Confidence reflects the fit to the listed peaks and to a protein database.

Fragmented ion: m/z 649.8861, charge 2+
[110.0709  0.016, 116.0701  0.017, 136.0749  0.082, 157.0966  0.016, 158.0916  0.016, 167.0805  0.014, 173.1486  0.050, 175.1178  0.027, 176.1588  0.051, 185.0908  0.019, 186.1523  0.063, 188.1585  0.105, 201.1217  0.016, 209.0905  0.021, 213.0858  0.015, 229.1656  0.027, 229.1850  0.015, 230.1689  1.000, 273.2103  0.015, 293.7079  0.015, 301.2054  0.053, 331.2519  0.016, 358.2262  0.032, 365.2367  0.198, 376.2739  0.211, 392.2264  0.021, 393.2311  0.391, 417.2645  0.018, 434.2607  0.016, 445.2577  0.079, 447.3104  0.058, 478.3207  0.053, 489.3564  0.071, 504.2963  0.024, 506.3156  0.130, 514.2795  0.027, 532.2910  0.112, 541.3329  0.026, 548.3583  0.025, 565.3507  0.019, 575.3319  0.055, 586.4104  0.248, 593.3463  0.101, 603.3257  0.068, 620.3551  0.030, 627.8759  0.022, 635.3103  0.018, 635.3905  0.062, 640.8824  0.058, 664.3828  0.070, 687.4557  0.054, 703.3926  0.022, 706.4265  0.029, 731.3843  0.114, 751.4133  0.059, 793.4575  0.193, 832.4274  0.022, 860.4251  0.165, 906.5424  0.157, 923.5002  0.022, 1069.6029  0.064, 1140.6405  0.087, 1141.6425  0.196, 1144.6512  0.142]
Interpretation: [TMT6plex]-YISASTAK[TMT6plex]
ID confidence: high
Close rivals: none in contention
Mods: a TMT 6/10/11-plex tag on the N-terminus and a TMT 6/10/11-plex tag on K8
Molecular formula: C53[13C]8H101N11[15N]2O17
Bonds covered: 7 of 7
Source protein: tRNA (guanine(27)-N(2))-dimethyltransferase (Trmt1l, Q496Z9)
Species: Rattus norvegicus
Precursor neutral mass: 1297.758 Da
Order not fixed by the main ion series: none
Peaks accounted for: 376.27 y1+, 447.31 y2+, 548.36 y3+, 635.39 y4+, 706.43 y5+, 793.46 y6+, 906.54 y7+, 393.23 b1+, 506.32 b2+, 593.35 b3+, 664.38 b4+, 751.41 b5+, 923.50 b7+, 445.26 y7-NH3++, 575.33 b3-H2O+, 365.24 a1+, 478.32 a2+, 565.35 a3+, 640.88 precursor-H2O++, 136.07 immonium Y, 230.17 whole tag

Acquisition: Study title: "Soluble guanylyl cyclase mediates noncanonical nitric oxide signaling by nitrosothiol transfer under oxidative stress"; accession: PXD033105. Species in the dataset: Mus musculus and Rattus norvegicus. The study asks how soluble guanylyl cyclase (GC1) alpha subunit transfers nitrosothiols to other proteins (transnitrosation) under oxidative stress, including to oxidized thioredoxin 1 and RhoA. Cysteine S-nitrosation targets were identified by TMT-labelled quantitative proteomics with biotin-switch enrichment of modified peptides. The digesting enzyme was trypsin. Instrument = Q Exactive HF.